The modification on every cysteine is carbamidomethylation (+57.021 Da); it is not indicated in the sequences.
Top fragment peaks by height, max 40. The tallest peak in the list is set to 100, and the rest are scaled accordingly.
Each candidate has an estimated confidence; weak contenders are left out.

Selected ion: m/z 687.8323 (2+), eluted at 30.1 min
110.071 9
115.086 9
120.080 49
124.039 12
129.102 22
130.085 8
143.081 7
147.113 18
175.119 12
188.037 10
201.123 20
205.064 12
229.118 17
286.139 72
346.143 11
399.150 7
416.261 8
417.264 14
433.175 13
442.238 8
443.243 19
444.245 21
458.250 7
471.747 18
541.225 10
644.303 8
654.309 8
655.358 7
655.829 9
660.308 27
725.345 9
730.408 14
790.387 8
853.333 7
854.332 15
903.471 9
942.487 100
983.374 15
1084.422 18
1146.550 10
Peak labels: 147.113 (y1 +K); 730.408 (y8); 942.487 (y10 +PD); 471.747 (y10^2); 1146.550 (y12 +GM(ox)); 229.118 (b2 +DL); 286.139 (b3 +G); 433.175 (b4 +M(ox)); 129.102 (y1-18); 130.085 (y1-17); 201.123 (a2); 655.829 (parent-64^2); 115.086 (int(AA-28)); 143.081 (int(AA)); 205.064 (int(GM(ox))); 399.150 (int(PDGE)); 541.225 (int(PDGEAA))
Call: DLGM(ox)PDGEAALAAK (0.90)
Molecular formula: C57H95N15O22S | Calculated mass: 1373.6497 Da | Error: +0.3 ppm | Intensity explained: 54% | Cleavages seen: 5 of 13 | Source protein: KN motif and ankyrin repeat domain-containing protein 2 (KANK2, Q63ZY3) | Location: 275-288 | Protein's organism: Homo sapiens | Observed mass: 1373.650 Da | Order taken from the database: D1-L2, P5-D6, G7-A13

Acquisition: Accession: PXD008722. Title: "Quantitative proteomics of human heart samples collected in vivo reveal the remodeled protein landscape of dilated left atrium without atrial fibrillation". Organism of origin: Homo sapiens. Sample conditions: material: right atrium biopsy; clinical group: mitral valve regurgitation; fraction: 11. Proteolytic enzyme: trypsin. Instrument: Q Exactive; fragmentation: HCD.